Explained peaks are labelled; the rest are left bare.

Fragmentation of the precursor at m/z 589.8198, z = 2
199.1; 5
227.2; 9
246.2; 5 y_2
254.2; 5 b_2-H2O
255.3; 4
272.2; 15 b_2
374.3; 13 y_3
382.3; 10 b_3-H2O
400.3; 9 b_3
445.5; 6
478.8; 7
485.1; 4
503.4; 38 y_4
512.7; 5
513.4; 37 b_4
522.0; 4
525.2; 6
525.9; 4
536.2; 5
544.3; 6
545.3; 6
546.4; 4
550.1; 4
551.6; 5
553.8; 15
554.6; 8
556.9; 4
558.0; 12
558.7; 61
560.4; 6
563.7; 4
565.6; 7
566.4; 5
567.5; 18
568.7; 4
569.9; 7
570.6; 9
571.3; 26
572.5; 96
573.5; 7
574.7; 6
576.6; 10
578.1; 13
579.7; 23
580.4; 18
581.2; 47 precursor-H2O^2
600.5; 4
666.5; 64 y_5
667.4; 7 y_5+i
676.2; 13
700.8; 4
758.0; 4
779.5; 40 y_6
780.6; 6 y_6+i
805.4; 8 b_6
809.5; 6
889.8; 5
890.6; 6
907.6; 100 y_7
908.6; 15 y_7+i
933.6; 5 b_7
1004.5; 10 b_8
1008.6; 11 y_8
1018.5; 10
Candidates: {"[Carbamidomethyl]-LTQLYEQAR": "85%"}
Theoretical neutral mass: 1177.6091 Da
Bond coverage: 8 of 8
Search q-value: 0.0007
Protein match: Fermitin family homolog 3 (Fermt3, Q8K1B8)
Residues: 268-276
Order taken from the database: none

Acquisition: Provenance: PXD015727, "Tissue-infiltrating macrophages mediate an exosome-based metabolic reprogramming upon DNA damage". Sample source (organism): Mus musculus. Sample details: run type: fraction series; material: bone marrow-derived macrophage conditioned medium; medium: serum-free medium; time: 24 hours culture; extract: SDS-PAGE gel slices, in-gel trypsin digest. The enzyme used for digestion was trypsin. Mass spectrometer used: LTQ Orbitrap. Fragments were measured at unit resolution, so match them within 0.5 m/z.